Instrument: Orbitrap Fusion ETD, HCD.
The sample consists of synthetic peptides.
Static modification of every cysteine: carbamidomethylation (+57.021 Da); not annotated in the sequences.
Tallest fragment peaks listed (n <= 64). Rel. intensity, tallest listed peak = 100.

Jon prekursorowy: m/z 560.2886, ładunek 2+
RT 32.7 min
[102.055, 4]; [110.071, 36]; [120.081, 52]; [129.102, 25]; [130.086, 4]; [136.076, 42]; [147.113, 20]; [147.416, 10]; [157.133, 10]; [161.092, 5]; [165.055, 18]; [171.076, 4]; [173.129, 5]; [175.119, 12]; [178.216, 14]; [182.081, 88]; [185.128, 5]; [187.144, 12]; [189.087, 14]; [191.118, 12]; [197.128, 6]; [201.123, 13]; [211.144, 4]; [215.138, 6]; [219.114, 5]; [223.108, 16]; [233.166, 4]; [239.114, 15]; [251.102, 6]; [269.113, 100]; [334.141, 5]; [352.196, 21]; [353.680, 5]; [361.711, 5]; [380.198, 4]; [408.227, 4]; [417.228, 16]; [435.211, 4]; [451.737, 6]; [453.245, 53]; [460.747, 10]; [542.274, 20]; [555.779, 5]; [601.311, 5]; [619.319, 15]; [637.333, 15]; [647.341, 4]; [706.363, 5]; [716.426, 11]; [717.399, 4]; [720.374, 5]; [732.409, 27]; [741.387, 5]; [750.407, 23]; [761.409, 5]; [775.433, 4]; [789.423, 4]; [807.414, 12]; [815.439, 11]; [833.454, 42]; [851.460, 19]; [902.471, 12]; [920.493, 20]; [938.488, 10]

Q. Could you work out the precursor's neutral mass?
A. First m/z − 1.00728, then × 2: 1118.563 Da.

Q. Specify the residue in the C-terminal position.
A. Residue: tyrosine (Y).

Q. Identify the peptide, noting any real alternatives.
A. {"TIHTPSLTSY": "99%"}

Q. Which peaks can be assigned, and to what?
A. imm. H (110.071) | imm. Y (136.076) | internal TS-CO (161.092) | internal TS-H2O (171.076) | internal SL-CO (173.129) | y_1 (182.081) | a_2 (187.144) | internal TS (189.087) | b_2-H2O (197.128) | internal SL (201.123) | b_2 (215.138) | internal HT (239.114) | y_2-H2O (251.102) | y_2 (269.113) | b_3 (352.196) | b_8-H2O++ (417.228) | b_4 (453.245) | b_9-H2O++ (460.747) | b_6-H2O (619.319) | b_6 (637.333) | b_7-H2O (732.409) | b_7 (750.407) | b_8-H2O (833.454) | b_8 (851.460) | b_9-H2O (920.493) | b_9 (938.488)

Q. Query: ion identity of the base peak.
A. That peak, m/z 269.113, is y_2: the last 2 residues (SY), charge 1+.

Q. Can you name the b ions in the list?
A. b2, b3, b4, b6, b7, b8 and b9.

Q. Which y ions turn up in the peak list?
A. y1 and y2.